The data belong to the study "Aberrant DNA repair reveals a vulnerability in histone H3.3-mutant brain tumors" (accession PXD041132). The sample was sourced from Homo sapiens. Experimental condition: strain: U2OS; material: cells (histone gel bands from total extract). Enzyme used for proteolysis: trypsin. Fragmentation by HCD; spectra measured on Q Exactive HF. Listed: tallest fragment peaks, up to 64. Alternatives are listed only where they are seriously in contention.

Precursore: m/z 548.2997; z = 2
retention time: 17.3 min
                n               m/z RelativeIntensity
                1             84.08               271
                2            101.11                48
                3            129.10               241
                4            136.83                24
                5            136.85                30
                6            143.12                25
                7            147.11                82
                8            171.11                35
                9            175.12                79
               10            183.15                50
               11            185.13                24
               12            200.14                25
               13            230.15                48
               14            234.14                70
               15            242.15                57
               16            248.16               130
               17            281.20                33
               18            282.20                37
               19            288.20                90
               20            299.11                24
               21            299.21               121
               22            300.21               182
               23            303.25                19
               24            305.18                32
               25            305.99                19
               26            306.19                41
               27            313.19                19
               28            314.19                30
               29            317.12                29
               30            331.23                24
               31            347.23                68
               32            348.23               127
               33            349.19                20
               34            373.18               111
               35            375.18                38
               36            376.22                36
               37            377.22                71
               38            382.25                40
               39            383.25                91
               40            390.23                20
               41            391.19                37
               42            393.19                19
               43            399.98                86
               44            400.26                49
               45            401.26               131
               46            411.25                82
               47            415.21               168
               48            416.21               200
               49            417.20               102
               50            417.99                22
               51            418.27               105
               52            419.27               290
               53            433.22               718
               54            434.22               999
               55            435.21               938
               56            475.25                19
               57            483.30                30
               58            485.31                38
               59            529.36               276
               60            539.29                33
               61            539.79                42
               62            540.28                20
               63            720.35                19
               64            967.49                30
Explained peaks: y1 +K 147.11, y2 +T 248.16, y8 967.49, b2 +KT 230.15, b6 720.35, b8++ +KT 475.25, y1-H2O 129.10, b7-NH3++ 416.21, a1 101.11, prec-H2O++ 539.29, prec-NH3++ 539.79, immonium K-NH3 84.08
Top candidate: KTESHHKTK
Match confidence: 0.90
Next best: none in contention
Modified residues: none
Formula: C46H78N16O15
Monoisotopic mass: 1094.5833 Da
Explained intensity: 17%
Bond coverage: 5 of 8
Protein: Histone H2A type 1-J (H2AC14, Q99878)
Species: Homo sapiens
Observed mass: 1094.585 Da
Order not fixed by the main ion series: E3-H6